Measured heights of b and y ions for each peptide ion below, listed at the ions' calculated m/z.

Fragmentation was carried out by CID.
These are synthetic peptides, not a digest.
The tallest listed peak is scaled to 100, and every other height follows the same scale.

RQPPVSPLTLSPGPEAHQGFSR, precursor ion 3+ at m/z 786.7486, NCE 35
1627.880 1% (b16);
1556.843 1% (b15);
1483.729 1% (y14);
1382.681 2% (y13);
1330.748 2% (b13);
1273.726 1% (b12);
1269.597 13% (y12);
1182.565 74% (y11);
1176.674 45% (b11);
1101.569 3% (y21^2);
1092.563 6% (b21^2);
1089.641 11% (b10);
1085.512 14% (y10);
1049.047 5% (b20^2);
1037.539 4% (y20^2);
1028.491 14% (y9);
989.013 1% (y19^2);
976.557 9% (b9);
975.513 3% (b19^2);
947.003 10% (b18^2);
940.487 1% (y18^2);
931.438 1% (y8);
890.952 1% (y17^2);
882.973 8% (b17^2);
875.510 10% (b8);
847.436 4% (y16^2);
814.444 2% (b16^2);
802.395 7% (y7);
798.910 1% (y15^2);
762.426 1% (b7);
742.368 4% (y14^2);
731.358 8% (y6);
714.404 1% (b14^2);
691.844 5% (y13^2);
665.373 17% (b6);
637.367 2% (b12^2);
635.302 17% (y12^2);
594.299 7% (y5);
591.786 100% (y11^2);
588.840 23% (b11^2);
578.341 5% (b5);
545.324 6% (b10^2);
543.260 7% (y10^2);
514.749 10% (y9^2);
488.782 10% (b9^2);
466.241 7% (y4);
466.223 7% (y8^2);
438.259 1% (b8^2);
409.219 1% (y3);
401.701 2% (y7^2);
382.220 1% (b3);
366.183 2% (y6^2);
333.190 1% (b6^2);
285.167 3% (b2);
262.151 1% (y2);
240.140 1% (b4^2);
233.624 1% (y4^2)

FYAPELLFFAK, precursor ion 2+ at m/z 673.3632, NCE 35
1199.614 2% (b10);
1198.651 2% (y10);
1128.576 1% (b9);
1035.587 63% (y9);
981.508 3% (b8);
964.550 100% (y8);
867.497 3% (y7);
834.440 6% (b7);
738.455 3% (y6);
721.356 3% (b6);
625.371 5% (y5);
608.271 1% (b5);
599.829 2% (y10^2);
518.297 45% (y9^2);
512.287 10% (y4);
482.779 19% (y8^2);
479.229 1% (b4);
434.252 1% (y7^2);
382.176 33% (b3);
365.218 4% (y3);
313.189 1% (y5^2);
311.139 45% (b2);
218.150 1% (y2)

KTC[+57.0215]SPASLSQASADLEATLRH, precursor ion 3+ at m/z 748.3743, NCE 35
1766.903 1% (y17);
1717.806 1% (b17);
1646.769 1% (b16);
1598.813 1% (y15);
1517.726 1% (b15);
1511.781 1% (y14);
1404.642 4% (b14);
1398.697 2% (y13);
1311.665 1% (y12);
1289.615 2% (b13);
1218.578 2% (b12);
1183.607 7% (y11);
1131.546 5% (b11);
1112.569 16% (y10);
1060.509 6% (b10);
1058.010 41% (y20^2);
1044.523 100% (b20^2);
1025.537 12% (y9);
1007.487 17% (y19^2);
954.500 18% (y8);
932.451 6% (b9);
927.471 10% (y18^2);
909.931 2% (b18^2);
883.955 21% (y17^2);
859.407 3% (b17^2);
845.419 12% (b8);
839.473 13% (y7);
835.429 2% (y16^2);
823.888 4% (b16^2);
799.910 4% (y15^2);
759.367 1% (b15^2);
756.394 1% (y14^2);
732.334 7% (b7);
726.389 27% (y6);
702.825 9% (b14^2);
699.852 8% (y13^2);
656.336 3% (y12^2);
645.311 5% (b13^2);
645.302 5% (b6);
609.793 5% (b12^2);
597.347 23% (y5);
592.307 4% (y11^2);
574.265 1% (b5);
566.277 7% (b11^2);
530.758 2% (b10^2);
526.310 14% (y4);
513.272 3% (y9^2);
477.754 6% (y8^2);
477.213 6% (b4);
466.729 3% (b9^2);
425.262 5% (y3);
423.213 1% (b8^2);
420.240 5% (y7^2);
390.181 2% (b3);
363.698 1% (y6^2);
323.155 1% (b6^2);
312.178 5% (y2);
299.177 1% (y5^2);
287.636 1% (b5^2);
239.110 1% (b4^2);
230.150 1% (b2);
213.135 1% (y3^2)

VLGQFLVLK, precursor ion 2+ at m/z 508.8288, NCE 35
917.582 6% (y8);
870.545 8% (b8);
804.498 100% (y7);
757.461 7% (b7);
747.476 3% (y6);
658.392 4% (b6);
619.418 9% (y5);
545.308 2% (b5);
472.349 4% (y4);
459.295 8% (y8^2);
402.753 1% (y7^2);
398.240 4% (b4);
374.242 2% (y6^2);
359.265 7% (y3);
310.213 1% (y5^2);
270.181 2% (b3);
260.197 8% (y2);
213.160 21% (b2);
147.113 1% (y1)

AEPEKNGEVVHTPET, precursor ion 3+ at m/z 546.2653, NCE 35
1190.580 1% (b11);
1082.511 1% (y10);
1053.521 1% (b10);
954.453 1% (b9);
911.447 1% (y8);
855.384 1% (b8);
783.376 1% (y14^2);
782.404 1% (y7);
759.365 31% (b14^2);
726.342 1% (b7);
718.854 100% (y13^2);
694.844 1% (b13^2);
683.336 2% (y6);
670.328 1% (y12^2);
669.320 1% (b6);
646.318 1% (b12^2);
595.794 1% (b11^2);
584.267 1% (y5);
555.277 1% (b5);
527.264 1% (b10^2);
477.730 3% (b9^2);
456.227 1% (y8^2);
447.209 1% (y4);
428.196 1% (b8^2);
427.182 1% (b4);
391.706 1% (y7^2);
363.674 1% (b7^2);
346.161 1% (y3);
342.172 1% (y6^2);
335.164 1% (b6^2);
298.140 1% (b3);
278.142 1% (b5^2);
249.108 1% (y2);
201.087 8% (b2)

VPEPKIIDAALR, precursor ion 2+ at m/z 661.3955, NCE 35
1222.715 2% (y11);
1147.672 4% (b11);
1125.663 18% (y10);
1034.588 2% (b10);
996.620 90% (y9);
963.551 1% (b9);
899.567 7% (y8);
892.514 34% (b8);
777.487 3% (b7);
771.472 46% (y7);
664.403 1% (b6);
611.861 94% (y11^2);
574.340 1% (b11^2);
563.335 8% (y10^2);
551.319 4% (b5);
545.304 16% (y5);
517.798 1% (b10^2);
498.814 100% (y9^2);
482.279 1% (b9^2);
450.287 13% (y8^2);
430.277 81% (y4);
423.224 1% (b4);
389.247 1% (b7^2);
386.240 1% (y7^2);
359.240 2% (y3);
329.698 1% (y6^2);
326.171 12% (b3);
288.203 2% (y2);
197.128 2% (b2)

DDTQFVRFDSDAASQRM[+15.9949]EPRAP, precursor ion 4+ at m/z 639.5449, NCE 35
1397.597 1% (b12);
1326.560 1% (b11);
1220.569 1% (y21^2);
1220.551 1% (b21^2);
1211.533 1% (b10);
1124.501 1% (b9);
1112.532 1% (y19^2);
1087.531 1% (y9);
1058.455 2% (b18^2);
1048.503 1% (y18^2);
1009.474 1% (b8);
1000.499 1% (y8);
925.434 1% (y16^2);
920.416 1% (b16^2);
862.405 2% (b7);
847.384 13% (y15^2);
842.366 1% (b15^2);
814.049 15% (y21^3);
814.036 15% (b21^3);
790.357 1% (b20^3);
778.337 3% (b14^2);
775.706 43% (y20^3);
773.849 12% (y14^2);
742.024 41% (y19^3);
738.324 2% (b19^3);
716.340 35% (y6);
716.336 35% (y13^2);
706.304 9% (b6);
705.973 9% (b18^3);
699.337 100% (y18^3);
672.820 19% (y12^2);
650.315 44% (y17^3);
617.292 63% (y16^3);
613.947 3% (b16^3);
607.236 9% (b5);
606.270 21% (b10^2);
579.788 18% (y10^2);
569.304 1% (y5);
565.258 5% (y15^3);
562.754 20% (b9^2);
544.269 9% (y9^2);
516.235 1% (y14^3);
505.241 2% (b8^2);
500.753 11% (y8^2);
477.893 2% (y13^3);
460.167 3% (b4);
448.882 1% (y12^3);
440.262 7% (y4);
436.724 1% (y7^2);
431.706 3% (b7^2);
410.540 1% (y11^3);
386.861 1% (y10^3);
363.182 1% (y9^3);
343.209 2% (y3);
334.171 1% (y8^3);
332.109 2% (b3);
285.156 1% (y5^2);
231.061 3% (b2);
187.108 1% (y2)

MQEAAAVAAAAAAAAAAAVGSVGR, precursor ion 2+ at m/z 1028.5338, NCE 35
1881.949 7% (b23);
1824.927 1% (b22);
1796.961 3% (y22);
1725.859 5% (b21);
1667.919 1% (y21);
1638.827 28% (b20);
1596.882 5% (y20);
1581.805 30% (b19);
1525.844 3% (y19);
1482.737 29% (b18);
1454.807 5% (y18);
1411.700 30% (b17);
1355.739 23% (y17);
1340.663 46% (b16);
1284.702 32% (y16);
1269.626 48% (b15);
1213.665 24% (y15);
1198.589 56% (b14);
1142.628 40% (y14);
1127.551 62% (b13);
1071.591 50% (y13);
1056.514 45% (b12);
1000.553 100% (y12);
985.477 71% (b11);
929.516 78% (y11);
914.440 64% (b10);
858.479 78% (y10);
843.403 19% (b9);
834.463 9% (y21^2);
787.442 76% (y9);
772.366 14% (b8);
763.426 9% (y19^2);
716.405 71% (y8);
701.329 14% (b7);
678.373 9% (y17^2);
645.368 52% (y7);
607.336 7% (y15^2);
602.260 11% (b6);
574.331 32% (y6);
536.299 5% (y13^2);
531.223 5% (b5);
500.780 3% (y12^2);
475.262 46% (y5);
460.186 2% (b4);
418.241 26% (y4);
389.149 2% (b3);
331.209 4% (y3)